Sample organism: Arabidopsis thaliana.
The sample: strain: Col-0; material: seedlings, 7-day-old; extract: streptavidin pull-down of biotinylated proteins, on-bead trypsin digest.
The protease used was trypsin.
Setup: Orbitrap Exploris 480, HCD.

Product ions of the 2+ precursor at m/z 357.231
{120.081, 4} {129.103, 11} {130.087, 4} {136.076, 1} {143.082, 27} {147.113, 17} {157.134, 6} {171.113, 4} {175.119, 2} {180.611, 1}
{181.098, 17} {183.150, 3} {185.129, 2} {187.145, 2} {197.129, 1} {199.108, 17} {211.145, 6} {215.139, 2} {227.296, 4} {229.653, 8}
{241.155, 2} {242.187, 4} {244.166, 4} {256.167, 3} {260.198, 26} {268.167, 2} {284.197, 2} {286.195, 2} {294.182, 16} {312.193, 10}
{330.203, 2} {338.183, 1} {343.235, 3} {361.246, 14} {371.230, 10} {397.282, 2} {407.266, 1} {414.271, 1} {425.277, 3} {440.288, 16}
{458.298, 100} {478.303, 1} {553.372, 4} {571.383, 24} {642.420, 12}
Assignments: 147.113 [y1 +K]; 260.198 [y2 +I]; 361.246 [y3 +T]; 458.298 [y4 +P]; 229.653 [y4(2+)]; 571.383 [y5 +I]; 286.195 [y5(2+)]; 642.420 [y6 +A]; 143.082 [b2 +AA]; 256.167 [b3 +I]; 129.103 [y1-H2O]; 130.087 [y1-NH3]; 242.187 [y2-H2O]; 343.235 [y3-H2O]; 440.288 [y4-H2O]; 553.372 [y5-H2O]; 157.134 [internal-AI-CO]; 171.113 [internal-PT-CO]; 181.098 [internal-PT-H2O]; 183.150 [internal-IP-CO]; 185.129 [internal-AI]; 187.145 [internal-TI-CO]; 197.129 [internal-TI-H2O]; 199.108 [internal-PT]; 211.145 [internal-IP]; 215.139 [internal-TI]; 294.182 [internal-IPT-H2O]; 312.193 [internal-IPT]; 425.277 [internal-IPTI]
Matches:
- AAIPTIK | 99%
Mods: none; Matched intensity: 90%; Observed mass: 712.447 Da